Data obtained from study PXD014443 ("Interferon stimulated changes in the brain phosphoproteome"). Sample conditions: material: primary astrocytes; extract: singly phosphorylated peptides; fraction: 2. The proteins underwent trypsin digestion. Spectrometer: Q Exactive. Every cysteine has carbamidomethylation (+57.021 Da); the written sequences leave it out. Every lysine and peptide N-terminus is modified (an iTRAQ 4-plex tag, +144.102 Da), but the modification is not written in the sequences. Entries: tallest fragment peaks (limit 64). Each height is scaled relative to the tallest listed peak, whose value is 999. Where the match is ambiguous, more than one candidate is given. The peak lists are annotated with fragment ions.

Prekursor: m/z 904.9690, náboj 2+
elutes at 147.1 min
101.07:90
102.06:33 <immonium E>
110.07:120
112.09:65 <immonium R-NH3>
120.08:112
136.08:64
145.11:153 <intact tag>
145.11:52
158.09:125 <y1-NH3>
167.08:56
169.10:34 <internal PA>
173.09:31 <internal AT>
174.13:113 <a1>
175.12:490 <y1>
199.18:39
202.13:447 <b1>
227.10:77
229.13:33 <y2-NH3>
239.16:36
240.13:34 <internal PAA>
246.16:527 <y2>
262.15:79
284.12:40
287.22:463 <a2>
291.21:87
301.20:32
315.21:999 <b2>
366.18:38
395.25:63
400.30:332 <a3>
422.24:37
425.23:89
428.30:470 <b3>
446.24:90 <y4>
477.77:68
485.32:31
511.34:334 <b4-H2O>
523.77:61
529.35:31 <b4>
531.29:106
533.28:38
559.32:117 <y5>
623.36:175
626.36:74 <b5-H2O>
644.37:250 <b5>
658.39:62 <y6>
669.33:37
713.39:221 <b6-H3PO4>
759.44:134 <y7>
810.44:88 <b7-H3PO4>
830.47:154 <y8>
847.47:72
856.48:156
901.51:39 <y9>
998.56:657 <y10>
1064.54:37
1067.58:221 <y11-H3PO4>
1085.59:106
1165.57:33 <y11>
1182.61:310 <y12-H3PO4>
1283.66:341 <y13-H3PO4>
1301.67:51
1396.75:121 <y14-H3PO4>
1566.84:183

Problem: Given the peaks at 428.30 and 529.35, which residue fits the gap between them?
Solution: Difference 101.05, in line with threonine (T) (residue mass 101.05).

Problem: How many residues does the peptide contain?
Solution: It has 16 residues.

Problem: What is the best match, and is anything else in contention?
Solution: GLLTDS[+79.9663]PAATVLAEAR
Conf.: 99%
Other contenders: none found

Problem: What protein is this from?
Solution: Pleckstrin homology-like domain family B member 1 (Phldb1, Q6PDH0), residues 330 to 345.